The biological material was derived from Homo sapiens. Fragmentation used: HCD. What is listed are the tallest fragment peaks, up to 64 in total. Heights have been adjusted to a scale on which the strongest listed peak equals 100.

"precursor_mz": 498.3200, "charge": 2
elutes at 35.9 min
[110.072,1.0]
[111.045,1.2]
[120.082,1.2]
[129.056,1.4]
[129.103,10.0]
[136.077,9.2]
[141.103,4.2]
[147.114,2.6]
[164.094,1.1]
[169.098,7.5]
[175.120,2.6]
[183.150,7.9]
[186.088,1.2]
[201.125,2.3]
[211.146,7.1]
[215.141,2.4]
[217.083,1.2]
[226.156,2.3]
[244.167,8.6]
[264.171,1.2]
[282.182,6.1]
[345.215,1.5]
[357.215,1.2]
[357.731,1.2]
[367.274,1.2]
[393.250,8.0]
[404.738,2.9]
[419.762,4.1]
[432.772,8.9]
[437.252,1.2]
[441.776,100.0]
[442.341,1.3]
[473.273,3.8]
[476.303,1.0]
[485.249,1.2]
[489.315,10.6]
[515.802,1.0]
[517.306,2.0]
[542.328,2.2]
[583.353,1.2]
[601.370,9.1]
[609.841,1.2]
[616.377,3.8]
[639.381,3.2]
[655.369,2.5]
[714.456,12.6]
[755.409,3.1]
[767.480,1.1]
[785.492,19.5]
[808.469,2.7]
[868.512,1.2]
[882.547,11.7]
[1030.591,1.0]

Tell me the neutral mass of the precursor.
Result 994.625 Da; calc: (m/z − 1.00728) × 2.

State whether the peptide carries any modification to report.
No modifications to list.

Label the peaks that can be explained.
y1-H2O	129.103
internal PA-CO	141.103
y1	147.114
internal PA	169.098
a2	183.150
b2	211.146
y2-H2O	226.156
y2	244.167
b3-H2O	264.171
b3	282.182
y3	345.215
y6++	357.731
y7++	393.250
y8-H2O++	432.772
y8++	441.776
y4	473.273
p-H2O++	489.315
y5	601.370
y6	714.456
y7-H2O	767.480
y7	785.492
y8	882.547

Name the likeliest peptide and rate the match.
LPALKQTPK (firm, 99%)

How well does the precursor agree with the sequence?
The computed m/z is 498.3160; the error is therefore +8.0 ppm.

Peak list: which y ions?
y1, y2, y3, y4, y5, y6, y7 and y8.